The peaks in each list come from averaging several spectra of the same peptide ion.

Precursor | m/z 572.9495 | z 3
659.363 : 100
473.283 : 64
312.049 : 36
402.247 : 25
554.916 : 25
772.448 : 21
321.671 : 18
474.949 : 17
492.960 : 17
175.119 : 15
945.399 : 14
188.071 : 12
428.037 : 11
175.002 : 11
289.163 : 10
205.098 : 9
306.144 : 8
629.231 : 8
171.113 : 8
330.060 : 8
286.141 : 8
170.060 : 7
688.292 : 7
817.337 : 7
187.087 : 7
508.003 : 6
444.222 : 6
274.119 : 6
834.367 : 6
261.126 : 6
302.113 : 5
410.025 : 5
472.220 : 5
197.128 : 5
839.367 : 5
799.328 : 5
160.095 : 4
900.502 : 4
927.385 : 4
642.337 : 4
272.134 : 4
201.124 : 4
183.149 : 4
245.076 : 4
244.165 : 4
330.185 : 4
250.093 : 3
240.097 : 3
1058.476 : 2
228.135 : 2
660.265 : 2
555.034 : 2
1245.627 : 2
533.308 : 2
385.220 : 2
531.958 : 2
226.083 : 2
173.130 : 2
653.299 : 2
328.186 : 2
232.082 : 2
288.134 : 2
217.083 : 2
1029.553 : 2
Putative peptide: VADWTDEQIWALNR
Certainty: 0.99
Modified residues: none | Theoretical neutral mass: 1715.8267 Da | Explained intensity: 59% | Cleavages seen: 11 of 13 | Organism: Escherichia coli
Explained peaks:
171.113: b2
175.119: y1
217.083: internal-TD
228.135: internal-LN
245.076: internal-DE
272.134: y2-NH3
274.119: internal-DW-CO
286.141: b3
288.134: internal-WT
289.163: y2
302.113: internal-DW
321.671: y5-NH3^2+
330.185: y5^2+
385.220: y3-NH3
402.247: y3
444.222: a4
472.220: b4
473.283: y4
642.337: y5-NH3
659.363: y5
688.292: b6
772.448: y6
799.328: b7-H2O
817.337: b7
900.502: y7
927.385: b8-H2O
945.399: b8
1029.553: y8
1058.476: b9
1245.627: y10

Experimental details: Taxonomy: Escherichia coli. Fragmentation technique: HCD.